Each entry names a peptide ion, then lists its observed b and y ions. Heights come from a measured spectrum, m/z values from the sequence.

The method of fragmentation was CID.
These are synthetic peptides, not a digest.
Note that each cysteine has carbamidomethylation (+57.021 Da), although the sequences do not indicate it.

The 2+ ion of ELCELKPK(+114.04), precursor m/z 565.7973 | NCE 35
• 243.1339	70 b2
• 261.1557	220 y1
• 300.1974	50 y4²⁺
• 358.2085	999 y2
• 364.7187	40 y5²⁺
• 387.1967	170 b6²⁺
• 403.1646	180 b3
• 435.7231	190 b7²⁺
• 444.7340	470 y6²⁺
• 486.3035	869 y3
• 501.2761	569 y7²⁺
• 532.2072	609 b4
• 599.3875	450 y4
• 645.2913	390 b5
• 728.4301	390 y5
• 773.3862	659 b6
• 870.4390	150 b7
• 888.4608	200 y6
• 1001.5448	110 y7

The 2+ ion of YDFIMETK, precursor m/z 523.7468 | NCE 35
• 248.1605	80 y2
• 279.0975	400 b2
• 377.2031	70 y3
• 384.7017	40 y6²⁺
• 426.1660	230 b3
• 508.2436	410 y4
• 539.2500	60 b4
• 621.3276	310 y5
• 670.2905	60 b5
• 768.3961	999 y6
• 799.3331	80 b6
• 883.4230	100 y7
• 900.3808	30 b7

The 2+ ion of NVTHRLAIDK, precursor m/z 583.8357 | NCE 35
• 214.1186	87 b2
• 262.1397	195 y2
• 304.6668	22 b5²⁺
• 315.1663	43 b3
• 361.2088	65 b6²⁺
• 375.2238	109 y3
• 396.7274	109 b7²⁺
• 426.7561	65 y7²⁺
• 446.2609	109 y4
• 452.2252	65 b4
• 453.2694	152 b8²⁺
• 477.2800	304 y8²⁺
• 510.7829	999 b9²⁺
• 526.8142	304 y9²⁺
• 559.3450	109 y5
• 608.3263	65 b5
• 715.4461	87 y6
• 721.4104	109 b6
• 792.4475	261 b7
• 852.5050	152 y7
• 905.5316	413 b8
• 953.5527	239 y8
• 1020.5585	847 b9

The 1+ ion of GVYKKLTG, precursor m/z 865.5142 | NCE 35
• 320.1605	20 b3
• 418.2660	110 y4
• 448.2554	40 b4
• 546.3610	60 y5
• 576.3504	360 b5
• 689.4344	999 b6
• 709.4243	100 y6
• 790.4822	849 b7
• 808.4927	10 y7

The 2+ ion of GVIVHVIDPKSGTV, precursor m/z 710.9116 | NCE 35
• 270.1812	30 b3
• 369.2496	60 b4
• 465.7740	20 b9²⁺
• 506.3085	100 b5
• 526.7904	130 y10²⁺
• 573.3375	20 b11²⁺
• 576.3246	80 y11²⁺
• 588.3351	999 y6
• 601.8482	20 b12²⁺
• 605.3770	270 b6
• 632.8666	50 y12²⁺
• 652.3721	90 b13²⁺
• 682.4008	20 y13²⁺
• 703.3621	90 y7
• 718.4610	70 b7
• 816.4462	180 y8
• 833.4880	789 b8
• 915.5146	100 y9
• 1052.5735	100 y10
• 1058.6357	40 b10
• 1151.6418	10 y11

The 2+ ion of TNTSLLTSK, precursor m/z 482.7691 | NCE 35
• 147.1128	36 y1
• 216.0979	535 b2
• 224.6419	107 y4²⁺
• 234.1448	71 y2
• 317.1456	143 b3
• 335.1925	214 y3
• 404.1776	71 b4
• 432.2453	71 y8²⁺
• 448.2766	250 y4
• 561.3607	214 y5
• 630.3457	71 b6
• 648.3926	428 y6
• 731.3934	178 b7
• 749.4404	999 y7
• 818.4254	36 b8

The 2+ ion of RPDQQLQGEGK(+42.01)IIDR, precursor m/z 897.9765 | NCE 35
• 254.1611	110 b2
• 290.1459	20 y2
• 369.1881	669 b3
• 403.2299	20 y3
• 497.2467	50 b4
• 516.3140	40 y4
• 526.7596	10 b9²⁺
• 625.3052	60 b5
• 640.3231	80 b11²⁺
• 686.4196	70 y5
• 696.8651	60 b12²⁺
• 738.3893	90 b6
• 743.4410	579 y6
• 753.4072	20 b13²⁺
• 810.9207	10 b14²⁺
• 819.9259	20 y14²⁺
• 866.4479	250 b7
• 872.4836	40 y7
• 923.4694	50 b8
• 929.5051	120 y8
• 1052.5120	490 b9
• 1057.5636	50 y9
• 1109.5334	70 b10
• 1170.6477	90 y10
• 1279.6389	120 b11
• 1298.7063	60 y11
• 1392.7230	140 b12
• 1426.7649	999 y12
• 1505.8070	40 b13
• 1541.7919	490 y13
• 1620.8340	739 b14
• 1638.8446	130 y14

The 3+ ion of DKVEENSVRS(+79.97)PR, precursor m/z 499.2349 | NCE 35
• 175.1190	70 y1
• 244.1292	90 b2
• 272.1717	999 y2
• 343.1976	80 b3
• 391.1895	20 y6²⁺
• 439.1701	20 y3
• 448.2109	90 y7²⁺
• 451.2167	30 b8²⁺
• 472.2402	100 b4
• 512.7322	40 y8²⁺
• 529.2673	80 b9²⁺
• 577.2535	440 y9²⁺
• 595.2712	30 y4
• 601.2828	20 b5
• 612.7665	140 b10²⁺
• 626.7877	759 y10²⁺
• 661.2928	10 b11²⁺